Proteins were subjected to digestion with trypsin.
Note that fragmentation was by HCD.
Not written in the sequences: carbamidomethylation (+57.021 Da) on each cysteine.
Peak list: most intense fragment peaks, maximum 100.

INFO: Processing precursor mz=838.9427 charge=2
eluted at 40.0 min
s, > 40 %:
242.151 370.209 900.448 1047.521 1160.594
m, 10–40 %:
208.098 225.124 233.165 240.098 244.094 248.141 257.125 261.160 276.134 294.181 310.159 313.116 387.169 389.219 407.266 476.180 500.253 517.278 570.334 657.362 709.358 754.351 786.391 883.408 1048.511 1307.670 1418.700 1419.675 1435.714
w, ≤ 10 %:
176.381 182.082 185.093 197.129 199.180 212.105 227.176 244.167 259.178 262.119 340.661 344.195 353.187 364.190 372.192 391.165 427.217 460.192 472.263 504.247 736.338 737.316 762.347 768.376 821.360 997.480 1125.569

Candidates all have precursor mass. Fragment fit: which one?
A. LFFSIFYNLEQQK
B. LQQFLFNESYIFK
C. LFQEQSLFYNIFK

LQQFLFNESYIFK, option B. Totals of matched b and y ions: 1 for A, 11 for B and 4 for C.

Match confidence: secure, 99%
Marked peaks:
225.12,b2-17
233.17,internal-FL-28
242.15,b2
244.09,internal-NE
248.14,internal-QF-28
257.13,internal-QQ
261.16,internal-FL
262.12,internal-FN
276.13,internal-QF
294.18,y2
353.19,b3-17
364.19,internal-SYI
370.21,b3
389.22,internal-QFL
391.17,internal-FNE
407.27,y3
500.25,b4-17
504.25,internal-LFNE
517.28,b4
570.33,y4
657.36,y5
709.36,y11-18^2+
900.45,y7
1047.52,y8
1160.59,y9
1307.67,y10
1418.70,y11-17